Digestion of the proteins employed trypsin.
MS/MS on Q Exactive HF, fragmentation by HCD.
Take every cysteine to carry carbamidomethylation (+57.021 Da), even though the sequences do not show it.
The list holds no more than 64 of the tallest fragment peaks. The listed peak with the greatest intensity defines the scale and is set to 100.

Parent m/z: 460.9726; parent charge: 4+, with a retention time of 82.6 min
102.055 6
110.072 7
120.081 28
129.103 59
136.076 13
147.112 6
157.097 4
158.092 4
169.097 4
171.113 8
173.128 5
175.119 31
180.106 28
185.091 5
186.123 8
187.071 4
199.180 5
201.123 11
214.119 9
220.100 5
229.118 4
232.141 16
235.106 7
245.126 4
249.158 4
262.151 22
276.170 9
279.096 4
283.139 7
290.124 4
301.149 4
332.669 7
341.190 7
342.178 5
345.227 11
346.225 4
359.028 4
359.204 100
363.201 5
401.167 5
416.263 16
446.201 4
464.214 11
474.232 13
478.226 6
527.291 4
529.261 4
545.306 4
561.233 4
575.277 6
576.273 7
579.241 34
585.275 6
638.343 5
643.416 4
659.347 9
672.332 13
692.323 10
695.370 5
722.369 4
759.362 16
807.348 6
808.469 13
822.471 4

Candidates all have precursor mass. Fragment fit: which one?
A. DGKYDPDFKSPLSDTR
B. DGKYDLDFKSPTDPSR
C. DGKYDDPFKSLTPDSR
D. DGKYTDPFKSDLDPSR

B
b and y ions that find a matching peak: 7 for A, 15 for B, 8 for C and 8 for D.

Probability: 0.99
Peak labels: Imm-F (120.081), Imm-Y (136.076), internal-SP-CO (157.097), y(1)-NH3 (158.092), y(1) (175.119), y(3)(2+) (180.106), internal-SP (185.091), internal-GK (186.123), internal-DL-CO (201.123), internal-DL (229.118), y(2)-NH3 (245.126), y(2) (262.151), internal-FK (276.170), internal-YD (279.096), b(3)-H2O (283.139), b(5)(2+) (290.124), b(3) (301.149), y(3)-H2O (341.190), y(3)-NH3 (342.178), y(3) (359.204), internal-FKS (363.201), internal-SPTD (401.167), b(4)-H2O (446.201), b(4) (464.214), y(4) (474.232), internal-DFKS (478.226), b(5)-H2O (561.233), y(5) (575.277), b(10)-H2O(2+) (576.273), b(5) (579.241), b(10)(2+) (585.275), y(6) (672.332), b(6) (692.323), y(7) (759.362), b(7) (807.348)